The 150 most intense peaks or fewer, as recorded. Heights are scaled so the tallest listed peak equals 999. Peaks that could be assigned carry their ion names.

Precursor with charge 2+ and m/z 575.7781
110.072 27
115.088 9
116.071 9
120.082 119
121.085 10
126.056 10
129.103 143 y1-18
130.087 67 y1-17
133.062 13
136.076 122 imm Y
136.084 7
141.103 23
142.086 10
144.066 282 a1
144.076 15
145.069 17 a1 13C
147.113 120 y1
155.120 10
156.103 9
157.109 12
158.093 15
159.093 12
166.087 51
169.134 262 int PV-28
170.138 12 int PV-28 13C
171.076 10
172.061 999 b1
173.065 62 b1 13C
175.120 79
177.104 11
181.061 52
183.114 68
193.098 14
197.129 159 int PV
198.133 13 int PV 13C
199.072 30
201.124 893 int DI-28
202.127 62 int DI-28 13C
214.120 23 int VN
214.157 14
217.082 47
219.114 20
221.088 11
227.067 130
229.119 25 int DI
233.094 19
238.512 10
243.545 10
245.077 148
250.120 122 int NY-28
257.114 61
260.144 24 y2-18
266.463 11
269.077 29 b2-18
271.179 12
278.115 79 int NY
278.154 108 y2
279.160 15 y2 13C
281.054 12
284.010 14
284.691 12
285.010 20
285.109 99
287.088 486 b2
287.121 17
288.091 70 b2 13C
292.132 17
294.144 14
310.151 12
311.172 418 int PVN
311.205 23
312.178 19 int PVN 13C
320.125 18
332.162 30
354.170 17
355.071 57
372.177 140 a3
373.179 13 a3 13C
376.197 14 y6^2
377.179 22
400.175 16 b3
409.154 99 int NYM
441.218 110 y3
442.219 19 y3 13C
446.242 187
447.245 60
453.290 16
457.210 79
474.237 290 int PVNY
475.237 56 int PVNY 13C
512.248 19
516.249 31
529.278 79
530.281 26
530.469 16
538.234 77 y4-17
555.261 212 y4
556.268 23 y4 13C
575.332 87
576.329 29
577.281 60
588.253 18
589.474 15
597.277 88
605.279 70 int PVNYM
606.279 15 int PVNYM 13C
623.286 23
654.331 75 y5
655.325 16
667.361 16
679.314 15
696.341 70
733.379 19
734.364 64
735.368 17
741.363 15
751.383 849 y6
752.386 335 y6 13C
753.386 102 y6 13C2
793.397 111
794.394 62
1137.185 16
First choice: (ac)-EDIPVNYMK (99%)
Modified residues: acetylation on the N-terminus
Molecular formula: C51H79N11O17S
Theoretical neutral mass: 1149.5376 Da
Precursor error: +3.5 ppm
Bonds covered: 8 of 8
Protein's organism: Homo sapiens
Precursor neutral mass: 1149.542 Da
Stretches of unproven order: none

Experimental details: Sample: Homo sapiens. The protein sample was treated with trypsin for digestion. Precursors were fragmented using HCD.